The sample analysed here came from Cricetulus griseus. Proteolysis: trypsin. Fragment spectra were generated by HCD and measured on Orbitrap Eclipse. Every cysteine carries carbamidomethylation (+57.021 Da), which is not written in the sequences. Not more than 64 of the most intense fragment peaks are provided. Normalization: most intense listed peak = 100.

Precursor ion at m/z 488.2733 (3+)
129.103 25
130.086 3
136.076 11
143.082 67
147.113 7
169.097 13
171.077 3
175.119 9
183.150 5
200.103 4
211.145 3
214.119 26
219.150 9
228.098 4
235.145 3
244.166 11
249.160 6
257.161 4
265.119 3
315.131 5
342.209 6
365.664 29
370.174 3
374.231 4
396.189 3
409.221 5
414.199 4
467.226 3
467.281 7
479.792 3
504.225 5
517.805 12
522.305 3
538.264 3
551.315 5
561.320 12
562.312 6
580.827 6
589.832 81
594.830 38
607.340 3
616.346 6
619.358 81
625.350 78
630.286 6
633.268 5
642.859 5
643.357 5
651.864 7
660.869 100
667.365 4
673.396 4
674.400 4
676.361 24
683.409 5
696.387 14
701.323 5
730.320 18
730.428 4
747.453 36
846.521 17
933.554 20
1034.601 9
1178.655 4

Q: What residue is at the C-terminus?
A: It is arginine (R).

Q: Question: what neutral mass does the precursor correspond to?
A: 1461.798 Da; that is (m/z − 1.00728) times 3.

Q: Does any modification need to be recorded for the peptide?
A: Negative.

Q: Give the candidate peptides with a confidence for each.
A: AAAAGSTSVKPIFSR (99%)

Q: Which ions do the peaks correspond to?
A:
m/z 143.082: b2
m/z 175.119: y1
m/z 183.150: int PI-CO
m/z 200.103: int AAG
m/z 211.145: int PI
m/z 214.119: b3
m/z 374.231: y6++
m/z 409.221: y3
m/z 467.281: y8++
m/z 517.805: y9++
m/z 522.305: y4
m/z 561.320: y10++
m/z 580.827: y11-H2O++
m/z 589.832: y11++
m/z 616.346: y12-H2O++
m/z 619.358: y5
m/z 625.350: y12++
m/z 651.864: y13-H2O++
m/z 660.869: y13++
m/z 696.387: y14++
m/z 730.428: y6-NH3
m/z 747.453: y6
m/z 846.521: y7
m/z 933.554: y8
m/z 1034.601: y9
m/z 1178.655: y11

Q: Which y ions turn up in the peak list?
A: y1, y3, y4, y5, y6, y7, y8, y9, y10, y11, y12, y13 and y14.

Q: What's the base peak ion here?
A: Peak m/z 660.869 -> y13++: the last 13 residues (AAGSTSVKPIFSR), charge 2+.

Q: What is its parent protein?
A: NADH dehydrogenase [ubiquinone] 1 alpha subcomplex subunit 6 (Ndufa6, G3I0F4), residues 9 to 23.

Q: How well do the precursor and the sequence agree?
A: The calculated m/z comes out at 488.2719, for an error of +2.8 ppm.